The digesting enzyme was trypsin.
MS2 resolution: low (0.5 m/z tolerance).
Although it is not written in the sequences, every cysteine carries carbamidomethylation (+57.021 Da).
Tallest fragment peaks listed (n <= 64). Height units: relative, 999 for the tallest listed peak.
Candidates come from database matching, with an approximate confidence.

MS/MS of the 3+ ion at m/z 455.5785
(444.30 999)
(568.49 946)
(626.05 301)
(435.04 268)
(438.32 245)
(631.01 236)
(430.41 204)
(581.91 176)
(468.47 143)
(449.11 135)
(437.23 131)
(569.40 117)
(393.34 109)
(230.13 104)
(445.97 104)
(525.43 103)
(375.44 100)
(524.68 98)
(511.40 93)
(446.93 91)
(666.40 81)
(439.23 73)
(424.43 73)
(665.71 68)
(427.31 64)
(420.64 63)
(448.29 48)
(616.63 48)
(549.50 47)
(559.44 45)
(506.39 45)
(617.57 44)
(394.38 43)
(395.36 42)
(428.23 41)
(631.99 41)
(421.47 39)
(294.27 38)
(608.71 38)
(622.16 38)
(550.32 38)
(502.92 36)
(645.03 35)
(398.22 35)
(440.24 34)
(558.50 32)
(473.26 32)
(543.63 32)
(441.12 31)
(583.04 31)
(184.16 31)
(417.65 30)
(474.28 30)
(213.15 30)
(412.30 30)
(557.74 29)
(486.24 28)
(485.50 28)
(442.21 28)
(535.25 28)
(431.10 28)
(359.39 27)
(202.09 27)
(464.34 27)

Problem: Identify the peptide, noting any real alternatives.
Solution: NDSLWDKIVFK
Estimated probability: 99%
Also possible: none in contention

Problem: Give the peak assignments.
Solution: 294.27 = y2, 393.34 = y3, 506.39 = y4, 375.44 = y6(2+), 468.47 = y7(2+), 568.49 = y9(2+), 626.05 = y10(2+), 230.13 = b2, 430.41 = b7(2+) or b4

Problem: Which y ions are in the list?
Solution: y2, y3, y4, y6, y7, y9 and y10.

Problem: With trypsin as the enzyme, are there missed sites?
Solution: 1 (after K7).

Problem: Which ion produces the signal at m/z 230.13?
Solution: The signal at m/z 230.13 corresponds to b2, namely the first 2 residues (ND), charge 1+.